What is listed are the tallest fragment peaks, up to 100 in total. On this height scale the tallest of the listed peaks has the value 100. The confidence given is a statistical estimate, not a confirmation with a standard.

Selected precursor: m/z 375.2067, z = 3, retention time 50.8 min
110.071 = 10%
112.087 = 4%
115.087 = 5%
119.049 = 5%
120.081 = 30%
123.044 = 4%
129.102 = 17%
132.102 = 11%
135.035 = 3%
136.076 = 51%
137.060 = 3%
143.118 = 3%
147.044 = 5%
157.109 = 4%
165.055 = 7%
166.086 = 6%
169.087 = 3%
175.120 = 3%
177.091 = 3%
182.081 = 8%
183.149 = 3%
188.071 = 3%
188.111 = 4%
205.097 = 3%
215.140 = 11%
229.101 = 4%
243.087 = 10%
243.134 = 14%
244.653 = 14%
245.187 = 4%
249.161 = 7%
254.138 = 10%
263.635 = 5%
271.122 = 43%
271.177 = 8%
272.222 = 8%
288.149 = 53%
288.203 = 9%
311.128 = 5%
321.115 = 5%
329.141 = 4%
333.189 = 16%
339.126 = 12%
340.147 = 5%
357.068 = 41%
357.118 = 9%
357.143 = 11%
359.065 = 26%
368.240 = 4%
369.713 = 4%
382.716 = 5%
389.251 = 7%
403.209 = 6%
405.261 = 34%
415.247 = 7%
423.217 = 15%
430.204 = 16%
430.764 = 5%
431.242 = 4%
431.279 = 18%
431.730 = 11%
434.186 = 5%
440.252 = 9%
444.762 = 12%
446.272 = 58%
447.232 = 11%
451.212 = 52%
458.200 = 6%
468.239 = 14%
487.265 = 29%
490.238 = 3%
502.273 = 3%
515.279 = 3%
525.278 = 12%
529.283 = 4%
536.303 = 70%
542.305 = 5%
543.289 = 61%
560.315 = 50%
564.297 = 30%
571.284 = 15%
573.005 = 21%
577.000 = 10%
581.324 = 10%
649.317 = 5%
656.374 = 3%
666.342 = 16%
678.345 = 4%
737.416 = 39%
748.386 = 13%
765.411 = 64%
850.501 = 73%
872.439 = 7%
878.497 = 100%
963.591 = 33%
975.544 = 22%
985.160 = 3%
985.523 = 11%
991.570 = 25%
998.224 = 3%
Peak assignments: 132.102 -> y1, 288.203 -> y2, 389.251 -> y3, 446.272 -> y4, 560.315 -> y5, 288.149 -> b2, 451.212 -> b3, 564.297 -> b4, 678.345 -> b5, 271.177 -> y2-NH3, 542.305 -> y5-H2O, 543.289 -> y5-NH3, 656.374 -> y6-NH3, 975.544 -> y8-NH3, 271.122 -> b2-NH3, 434.186 -> b3-NH3, 423.217 -> a3, 536.303 -> a4, 112.087 -> imm(R-NH3), 136.076 -> imm(Y)
Likeliest peptide: MRYINGTRL (very strong, 99%)
Modifications: none
Chemical formula: C48H82N16O13S
Error: +1.3 ppm
Bonds covered: 7 of 8
Source protein: Nuclear cap-binding protein subunit 2 (NCBP2, P52298)
Location: 98-106
Species: Homo sapiens
Neutral mass: 1122.598 Da

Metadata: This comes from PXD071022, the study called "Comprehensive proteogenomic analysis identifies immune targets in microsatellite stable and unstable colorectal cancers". Derived from Homo sapiens. Sample details: material: primary tumor tissue (colon); clinical group: colorectal adenocarcinoma; extract: HLA class I peptides (W6/32 immunoprecipitation). Enzyme field: none; sample not digested. Spectra were acquired on Orbitrap Ascend.